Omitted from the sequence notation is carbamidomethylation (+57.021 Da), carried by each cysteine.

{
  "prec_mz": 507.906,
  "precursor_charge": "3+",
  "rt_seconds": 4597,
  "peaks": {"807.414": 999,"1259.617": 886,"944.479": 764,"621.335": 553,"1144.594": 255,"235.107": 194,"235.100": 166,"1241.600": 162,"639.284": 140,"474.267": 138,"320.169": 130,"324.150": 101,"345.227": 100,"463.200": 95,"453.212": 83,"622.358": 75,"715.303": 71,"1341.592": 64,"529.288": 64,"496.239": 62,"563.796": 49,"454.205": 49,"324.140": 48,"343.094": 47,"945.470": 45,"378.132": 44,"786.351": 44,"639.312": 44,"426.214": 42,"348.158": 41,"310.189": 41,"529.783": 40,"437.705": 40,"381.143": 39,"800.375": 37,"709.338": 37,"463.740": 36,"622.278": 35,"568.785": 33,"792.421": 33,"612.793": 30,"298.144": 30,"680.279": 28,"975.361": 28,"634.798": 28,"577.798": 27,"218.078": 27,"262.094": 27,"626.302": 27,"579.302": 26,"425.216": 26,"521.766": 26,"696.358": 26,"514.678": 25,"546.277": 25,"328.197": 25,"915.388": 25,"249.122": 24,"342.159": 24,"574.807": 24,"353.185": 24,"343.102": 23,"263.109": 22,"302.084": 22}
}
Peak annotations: a2+ (235.107) | y3-NH3+ (328.197) | y3+ (345.227) | internal FEA (348.158) | b3+ (378.132) | internal DSLH (453.212) | internal WFE (463.200) | y7-H2O++ (463.740) | y4+ (474.267) | y8++ (529.288) | y9-H2O++ (563.796) | y5+ (621.335) | b6+ (715.303) | y6+ (807.414) | y7+ (944.479) | y9+ (1144.594) | y10-H2O+ (1241.600) | y10+ (1259.617)
Suggested sequence: DFDSLHWFEAVR
Reliability: confident
Formula: C71H96N18O20
Theoretical neutral mass: 1520.7048 Da
Cleavages seen: 8 of 11
Order not shown by the fragments: D1-F2, A10-R12

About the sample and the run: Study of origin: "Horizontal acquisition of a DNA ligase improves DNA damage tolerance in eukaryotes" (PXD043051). Species sampled: Adineta vaga. Conditions of this sample: material: whole animal soluble protein extract. Digested with trypsin. Which instrument? timsTOF Pro.